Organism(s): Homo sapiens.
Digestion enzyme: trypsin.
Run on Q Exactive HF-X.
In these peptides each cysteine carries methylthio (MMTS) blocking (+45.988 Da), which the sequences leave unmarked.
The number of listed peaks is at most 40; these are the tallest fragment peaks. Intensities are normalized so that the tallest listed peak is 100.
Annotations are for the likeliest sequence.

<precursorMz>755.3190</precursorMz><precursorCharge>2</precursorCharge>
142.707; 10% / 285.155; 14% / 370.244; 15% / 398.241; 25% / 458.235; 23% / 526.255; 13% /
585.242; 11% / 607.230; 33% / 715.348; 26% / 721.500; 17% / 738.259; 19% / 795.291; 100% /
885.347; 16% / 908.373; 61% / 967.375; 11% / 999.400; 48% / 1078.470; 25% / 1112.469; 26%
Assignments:
458.235 → y4+
607.230 → y5+ +C
738.259 → y6+ +M
795.291 → y7+ +G
908.373 → y8+ +L
1078.470 → y10+ +GL
715.348 → b7+
585.242 → b6-NH3+
Interpretation: GMDQGLLGMCPGER - probable
Modifications: only the fixed ones
Elemental formula: C59H100N18O20S4
Intensity explained: 61%
Bond coverage: 6 of 13
From protein: Peptidyl-prolyl cis-trans isomerase FKBP10 (FKBP10, Q96AY3)
Taxon: Homo sapiens
Order not fixed by the main ion series: G1-Q4, G5-L6, P11-R14